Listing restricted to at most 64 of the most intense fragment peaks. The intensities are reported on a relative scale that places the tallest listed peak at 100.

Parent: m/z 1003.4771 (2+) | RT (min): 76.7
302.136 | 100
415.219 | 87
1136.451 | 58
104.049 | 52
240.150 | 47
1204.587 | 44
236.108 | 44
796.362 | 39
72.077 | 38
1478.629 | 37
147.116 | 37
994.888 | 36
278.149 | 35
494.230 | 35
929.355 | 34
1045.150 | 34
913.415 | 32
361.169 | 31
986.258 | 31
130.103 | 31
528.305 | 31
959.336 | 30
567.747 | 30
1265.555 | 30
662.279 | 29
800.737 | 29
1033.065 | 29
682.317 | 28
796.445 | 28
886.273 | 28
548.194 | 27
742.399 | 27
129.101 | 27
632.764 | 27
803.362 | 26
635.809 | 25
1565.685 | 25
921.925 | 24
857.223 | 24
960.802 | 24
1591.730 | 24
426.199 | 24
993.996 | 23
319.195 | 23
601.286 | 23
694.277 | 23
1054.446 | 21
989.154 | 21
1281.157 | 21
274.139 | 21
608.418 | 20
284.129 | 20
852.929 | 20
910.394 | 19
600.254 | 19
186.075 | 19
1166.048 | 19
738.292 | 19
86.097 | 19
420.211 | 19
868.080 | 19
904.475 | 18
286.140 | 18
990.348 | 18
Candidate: [Formyl]-SSVLLDVKPWDDETDMK
ID confidence: moderate
Next best: S[Formyl]SVLLDVKPWDDETDMK - very weak; SS[Formyl]VLLDVKPWDDETDMK - very weak
Positional isomers that this scan does not fully resolve.
Neutral mass: 2004.940 Da
Ions assigned (best match):
302.136 | 100 = b3
415.219 | 87 = b4
1136.451 | 58 = y9
104.049 | 52 = unknown
240.150 | 47 = unknown
1204.587 | 44 = unknown
236.108 | 44 = unknown
796.362 | 39 = y13^2+
72.077 | 38 = unknown
1478.629 | 37 = y12
147.116 | 37 = unknown
994.888 | 36 = unknown
278.149 | 35 = y2
494.230 | 35 = y4
929.355 | 34 = unknown
1045.150 | 34 = unknown
913.415 | 32 = unknown
361.169 | 31 = unknown
986.258 | 31 = unknown
130.103 | 31 = unknown
528.305 | 31 = b5
959.336 | 30 = unknown
567.747 | 30 = unknown
1265.555 | 30 = unknown
662.279 | 29 = unknown
800.737 | 29 = unknown
1033.065 | 29 = unknown
682.317 | 28 = y11^2+
796.445 | 28 = unknown
886.273 | 28 = unknown
548.194 | 27 = unknown
742.399 | 27 = b7
129.101 | 27 = y1-18
632.764 | 27 = unknown
803.362 | 26 = unknown
635.809 | 25 = unknown
1565.685 | 25 = unknown
921.925 | 24 = b16-17^2+
857.223 | 24 = unknown
960.802 | 24 = unknown
1591.730 | 24 = y13
426.199 | 24 = unknown
993.996 | 23 = unknown
319.195 | 23 = unknown
601.286 | 23 = unknown
694.277 | 23 = unknown
1054.446 | 21 = unknown
989.154 | 21 = unknown
1281.157 | 21 = unknown
274.139 | 21 = a3
608.418 | 20 = unknown
284.129 | 20 = b3-18
852.929 | 20 = unknown
910.394 | 19 = unknown
600.254 | 19 = unknown
186.075 | 19 = unknown
1166.048 | 19 = unknown
738.292 | 19 = y6
86.097 | 19 = immonium L/I
420.211 | 19 = unknown
868.080 | 19 = unknown
904.475 | 18 = unknown
286.140 | 18 = unknown
990.348 | 18 = unknown

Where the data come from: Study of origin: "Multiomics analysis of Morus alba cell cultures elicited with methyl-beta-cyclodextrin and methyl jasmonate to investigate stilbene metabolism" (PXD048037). organism=Morus alba. Proteolytic enzyme: trypsin. How were the spectra acquired? On 6550 iFunnel Q-TOF LC/MS, using CID.